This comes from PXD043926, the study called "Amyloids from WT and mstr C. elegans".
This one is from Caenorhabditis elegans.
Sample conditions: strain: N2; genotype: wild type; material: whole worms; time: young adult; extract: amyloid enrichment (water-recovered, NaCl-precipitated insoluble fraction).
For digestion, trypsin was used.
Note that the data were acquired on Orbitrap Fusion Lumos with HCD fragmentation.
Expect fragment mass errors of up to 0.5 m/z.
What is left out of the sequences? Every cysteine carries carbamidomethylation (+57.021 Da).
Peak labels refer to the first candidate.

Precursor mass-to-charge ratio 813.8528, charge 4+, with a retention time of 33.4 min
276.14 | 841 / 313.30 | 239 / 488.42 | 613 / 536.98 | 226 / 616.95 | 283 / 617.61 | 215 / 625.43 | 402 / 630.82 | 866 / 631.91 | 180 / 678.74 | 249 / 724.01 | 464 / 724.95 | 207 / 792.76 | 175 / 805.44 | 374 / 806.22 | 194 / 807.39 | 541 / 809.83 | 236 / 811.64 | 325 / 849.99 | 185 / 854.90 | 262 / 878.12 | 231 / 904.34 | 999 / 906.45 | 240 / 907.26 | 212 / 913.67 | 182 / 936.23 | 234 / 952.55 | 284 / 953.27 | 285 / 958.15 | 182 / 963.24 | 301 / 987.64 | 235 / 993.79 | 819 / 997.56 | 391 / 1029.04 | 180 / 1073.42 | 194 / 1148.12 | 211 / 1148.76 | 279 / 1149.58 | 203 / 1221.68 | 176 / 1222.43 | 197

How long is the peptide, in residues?
Its length is 27 residues.

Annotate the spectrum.
y2+ = 276.14 | y4+ = 488.42 | y5+ = 625.43 | y5++ = 313.30 | y6+ = 811.64 | y8+ = 1073.42 | y15++ = 904.34 | y22+++ = 913.67 | b8+ = 906.45 | b11++ = 630.82 | b12++ = 724.01 | b17++ = 952.55 | b20++ = 1148.12 | b21++ = 1221.68 | prec-H2O++++ = 809.83

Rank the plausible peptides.
RVDGSDFEGHCWPGSSEYLDFWHPDTR [very strong, 99%]

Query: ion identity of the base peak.
Ion y15++ is the peak at m/z 904.34: the last 15 residues (PGSSEYLDFWHPDTR), charge 2+.